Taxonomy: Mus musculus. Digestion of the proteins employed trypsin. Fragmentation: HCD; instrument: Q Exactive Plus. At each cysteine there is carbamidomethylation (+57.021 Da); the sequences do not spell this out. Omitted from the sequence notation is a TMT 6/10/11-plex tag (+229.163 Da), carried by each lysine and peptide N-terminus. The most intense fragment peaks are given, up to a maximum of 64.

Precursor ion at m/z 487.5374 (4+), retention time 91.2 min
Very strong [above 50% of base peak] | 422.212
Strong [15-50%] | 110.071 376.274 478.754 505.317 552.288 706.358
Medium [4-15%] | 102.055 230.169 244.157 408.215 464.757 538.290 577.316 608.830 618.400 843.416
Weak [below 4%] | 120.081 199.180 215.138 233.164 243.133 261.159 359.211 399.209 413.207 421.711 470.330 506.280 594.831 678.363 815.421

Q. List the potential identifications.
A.
1. EFAEHIFLLIEK: 99%

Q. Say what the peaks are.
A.
376.274 y1
505.317 y2
618.400 y3
359.211 b1
506.280 b2
577.316 b3
706.358 b4
843.416 b5
422.212 b5^2+
478.754 b6^2+
552.288 b7^2+
608.830 b8^2+
244.157 y2-H2O^2+
413.207 b5-H2O^2+
678.363 a4
815.421 a5
215.138 internal-IE-CO
233.164 internal-IF-CO
243.133 internal-IE
261.159 internal-IF
102.055 E immonium
110.071 H immonium
120.081 F immonium
230.169 cleaved tag

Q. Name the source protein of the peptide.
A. N-acylneuraminate cytidylyltransferase (Cmas, Q99KK2), residues 414 to 425.